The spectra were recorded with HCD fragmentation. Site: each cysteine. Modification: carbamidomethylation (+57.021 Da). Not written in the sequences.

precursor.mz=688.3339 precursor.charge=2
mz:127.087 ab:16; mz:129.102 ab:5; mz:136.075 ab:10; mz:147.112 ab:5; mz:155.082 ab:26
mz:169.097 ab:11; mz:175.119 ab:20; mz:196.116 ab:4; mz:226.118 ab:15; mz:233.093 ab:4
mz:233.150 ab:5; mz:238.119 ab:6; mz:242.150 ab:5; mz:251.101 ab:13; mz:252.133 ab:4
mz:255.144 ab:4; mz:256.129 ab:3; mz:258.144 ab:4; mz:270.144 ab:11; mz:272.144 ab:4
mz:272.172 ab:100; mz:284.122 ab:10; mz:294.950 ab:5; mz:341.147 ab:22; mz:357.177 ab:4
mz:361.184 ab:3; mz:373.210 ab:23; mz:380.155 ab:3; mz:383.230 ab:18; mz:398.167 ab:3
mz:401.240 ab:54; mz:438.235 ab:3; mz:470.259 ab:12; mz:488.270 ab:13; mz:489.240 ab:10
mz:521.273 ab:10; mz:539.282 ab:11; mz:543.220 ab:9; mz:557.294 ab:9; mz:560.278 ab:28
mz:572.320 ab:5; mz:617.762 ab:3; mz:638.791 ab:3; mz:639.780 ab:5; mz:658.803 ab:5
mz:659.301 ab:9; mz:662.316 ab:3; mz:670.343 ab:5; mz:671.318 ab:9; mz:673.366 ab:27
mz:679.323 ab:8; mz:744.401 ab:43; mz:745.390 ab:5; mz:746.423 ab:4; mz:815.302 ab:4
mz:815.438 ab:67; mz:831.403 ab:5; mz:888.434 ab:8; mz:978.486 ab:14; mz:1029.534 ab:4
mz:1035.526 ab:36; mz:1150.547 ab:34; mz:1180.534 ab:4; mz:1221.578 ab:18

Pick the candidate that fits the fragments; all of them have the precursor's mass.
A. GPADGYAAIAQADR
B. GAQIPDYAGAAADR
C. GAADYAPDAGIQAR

A, peptide GPADGYAAIAQADR.

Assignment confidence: 0.99
Annotated peaks: y1+ 175.12, y3+ 361.18, y4+ 489.24, y5+ 560.28, y6+ 673.37, y7+ 744.40, y8+ 815.44, y9+ 978.49, y10+ 1035.53, y11+ 1150.55, y12+ 1221.58, b2+ 155.08, b3+ 226.12, b4+ 341.15, b5+ 398.17, b5-H2O+ 380.16, b6-H2O+ 543.22, a2+ 127.09, parent-H2O++ 679.32, internal PA 169.10, internal PAD 284.12, immonium Y 136.08